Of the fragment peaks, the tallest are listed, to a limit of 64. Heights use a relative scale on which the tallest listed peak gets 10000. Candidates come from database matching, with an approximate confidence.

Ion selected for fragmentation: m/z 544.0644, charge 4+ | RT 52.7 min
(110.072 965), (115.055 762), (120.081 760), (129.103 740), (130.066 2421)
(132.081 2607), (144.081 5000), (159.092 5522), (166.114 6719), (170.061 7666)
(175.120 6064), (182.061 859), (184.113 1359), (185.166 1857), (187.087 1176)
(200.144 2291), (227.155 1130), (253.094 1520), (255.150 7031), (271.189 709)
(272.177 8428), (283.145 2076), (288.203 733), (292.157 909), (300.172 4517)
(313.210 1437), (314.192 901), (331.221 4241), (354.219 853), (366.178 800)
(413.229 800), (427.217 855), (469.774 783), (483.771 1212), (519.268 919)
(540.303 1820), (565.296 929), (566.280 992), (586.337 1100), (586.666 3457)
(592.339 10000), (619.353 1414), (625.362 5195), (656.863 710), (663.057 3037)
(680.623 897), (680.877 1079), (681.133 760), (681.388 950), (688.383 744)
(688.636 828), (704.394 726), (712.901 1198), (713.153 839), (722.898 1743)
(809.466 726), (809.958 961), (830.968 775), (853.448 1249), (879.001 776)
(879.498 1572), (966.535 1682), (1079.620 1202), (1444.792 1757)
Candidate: WLVPGWRLGWILIHDRR, probability 0.90
Modified residues: none | Chemical formula: C105H157N31O20 | Protein: Tyrosine aminotransferase (TAT, P17735) | Position in protein: 282-298 | Order taken from the database: P4-I13, H14-D15
Peak identities:
m/z 592.339: y14^3
m/z 272.177: a2
m/z 166.114: y2^2
m/z 175.120: y1
m/z 159.092: Imm-W
m/z 625.362: y15^3
m/z 300.172: b2
m/z 331.221: y2
m/z 663.057: y16^3
m/z 879.498: y14-NH3^2
m/z 253.094: int HD
m/z 313.210: y2-H2O
m/z 566.280: y4-NH3
m/z 110.072: Imm-H
m/z 565.296: y4-H2O
m/z 292.157: y4^2
m/z 314.192: y2-NH3
m/z 366.178: int IHD
m/z 879.001: y14-H2O^2
m/z 830.968: y13-NH3^2

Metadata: The sample originates from Homo sapiens. The proteins had been digested by trypsin. Fragmentation | HCD.